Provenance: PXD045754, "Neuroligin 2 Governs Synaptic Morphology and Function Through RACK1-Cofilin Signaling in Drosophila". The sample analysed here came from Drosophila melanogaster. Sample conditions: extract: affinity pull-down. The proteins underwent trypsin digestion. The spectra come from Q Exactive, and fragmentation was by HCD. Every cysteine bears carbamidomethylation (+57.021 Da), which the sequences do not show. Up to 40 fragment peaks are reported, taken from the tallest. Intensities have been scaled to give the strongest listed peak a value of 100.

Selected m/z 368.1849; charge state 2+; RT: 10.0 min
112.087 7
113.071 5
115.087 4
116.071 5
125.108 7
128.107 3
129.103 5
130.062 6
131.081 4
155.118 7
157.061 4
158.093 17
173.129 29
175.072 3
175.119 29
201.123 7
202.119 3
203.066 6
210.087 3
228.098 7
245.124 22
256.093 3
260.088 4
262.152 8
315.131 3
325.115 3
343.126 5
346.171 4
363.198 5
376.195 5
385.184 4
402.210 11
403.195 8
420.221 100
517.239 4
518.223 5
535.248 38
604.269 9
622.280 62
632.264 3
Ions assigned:
175.12	y1
262.15	y2
363.20	y3
420.22	y4
535.25	y5
622.28	y6
201.12	b2
158.09	y1-NH3
245.12	y2-NH3
346.17	y3-NH3
402.21	y4-H2O
403.20	y4-NH3
517.24	y5-H2O
518.22	y5-NH3
604.27	y6-H2O
173.13	a2
175.07	int(SD-CO)
203.07	int(SD)
260.09	int(SDG)
112.09	imm R-NH3
ID: LSDGTSR
ID confidence: 0.99
Alternatives: none in contention
Precursor mass error: -0.9 ppm | Intensity explained: 81% | Backbone bonds with an ion: 6 of 6 | Taxon: Drosophila melanogaster